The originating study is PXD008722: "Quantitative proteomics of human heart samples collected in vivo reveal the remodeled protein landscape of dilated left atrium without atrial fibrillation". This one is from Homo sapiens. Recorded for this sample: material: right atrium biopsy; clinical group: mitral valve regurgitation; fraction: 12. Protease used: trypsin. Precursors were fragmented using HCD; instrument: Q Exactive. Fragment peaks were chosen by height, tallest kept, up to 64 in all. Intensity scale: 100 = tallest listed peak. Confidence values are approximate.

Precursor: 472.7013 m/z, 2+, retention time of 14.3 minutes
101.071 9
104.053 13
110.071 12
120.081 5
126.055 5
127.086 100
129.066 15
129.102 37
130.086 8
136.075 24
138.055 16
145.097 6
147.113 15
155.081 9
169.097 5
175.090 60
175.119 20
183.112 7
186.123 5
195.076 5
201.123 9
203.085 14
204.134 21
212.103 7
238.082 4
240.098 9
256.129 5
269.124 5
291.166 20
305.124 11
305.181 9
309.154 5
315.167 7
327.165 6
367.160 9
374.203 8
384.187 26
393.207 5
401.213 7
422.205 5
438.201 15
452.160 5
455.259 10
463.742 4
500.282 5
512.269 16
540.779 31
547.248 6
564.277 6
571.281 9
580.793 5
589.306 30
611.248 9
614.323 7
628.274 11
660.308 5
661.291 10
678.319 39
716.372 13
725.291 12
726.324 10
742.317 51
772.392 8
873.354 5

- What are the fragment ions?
  y_1: 147.113
y_2: 204.134
y_3: 291.166
y_4: 438.201
y_5: 628.274
y_6: 742.317
y_7: 873.354
b_2: 203.085
y_1-H2O: 129.102
y_1-NH3: 130.086
y_2-H2O: 186.123
y_4-CH4SO: 374.203
y_5-CH4SO: 564.277
y_5-NH3: 611.248
y_6-CH4SO: 678.319
y_6-NH3: 725.291
a_2: 175.090
internal NW[Trp->Kynurenin]M[Oxidation]: 452.160
imm. M: 104.053

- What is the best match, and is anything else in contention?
  AMNW[Trp->Kynurenin]M[Oxidation]SGK, 90%

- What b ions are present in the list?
  b2.

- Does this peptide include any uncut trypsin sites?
  None.